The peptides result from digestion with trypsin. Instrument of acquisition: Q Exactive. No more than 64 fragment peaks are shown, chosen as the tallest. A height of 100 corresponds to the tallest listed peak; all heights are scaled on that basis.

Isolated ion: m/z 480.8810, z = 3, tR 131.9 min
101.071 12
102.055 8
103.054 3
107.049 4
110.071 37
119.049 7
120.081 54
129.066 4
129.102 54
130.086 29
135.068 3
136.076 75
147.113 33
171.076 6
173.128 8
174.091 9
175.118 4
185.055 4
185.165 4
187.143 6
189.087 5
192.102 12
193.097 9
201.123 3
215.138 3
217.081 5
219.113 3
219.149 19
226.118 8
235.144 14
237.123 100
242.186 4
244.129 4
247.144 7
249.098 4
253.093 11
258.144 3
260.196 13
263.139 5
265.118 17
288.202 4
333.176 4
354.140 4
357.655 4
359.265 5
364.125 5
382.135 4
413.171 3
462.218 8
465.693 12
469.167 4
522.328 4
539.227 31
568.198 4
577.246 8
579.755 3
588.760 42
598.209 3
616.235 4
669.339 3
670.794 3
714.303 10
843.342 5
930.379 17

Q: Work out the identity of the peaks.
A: 147.113: y1 +K; 333.176: y3 +GE; 462.218: y4 +E; 577.246: y5 +D; 714.303: y6 +H; 357.655: y6++; 843.342: y7 +E; 930.379: y8 +S; 465.693: y8++; 539.227: y9++ +F; 588.760: y10++ +V; 265.118: b2 +TY; 129.102: y1-H2O; 130.086: y1-NH3; 258.144: y2-H2O; 413.171: y7-H2O++; 579.755: y10-H2O++; 237.123: a2; 189.087: internal-SE-CO; 217.081: internal-SE; 219.149: internal-VF-CO; 235.144: internal-YV-CO; 247.144: internal-VF; 253.093: internal-HD; 263.139: internal-YV; 354.140: internal-SEH; 364.125: internal-EHD-H2O; 382.135: internal-EHD; 469.167: internal-SEHD; 102.055: imm E; 110.071: imm H; 120.081: imm F; 136.076: imm Y

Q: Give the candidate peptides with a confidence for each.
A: TYVFSEHDEGEK
Certainty: secure

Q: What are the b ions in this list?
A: b2.

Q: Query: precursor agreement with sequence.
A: Calculated m/z 480.8808 implies an error of +0.5 ppm.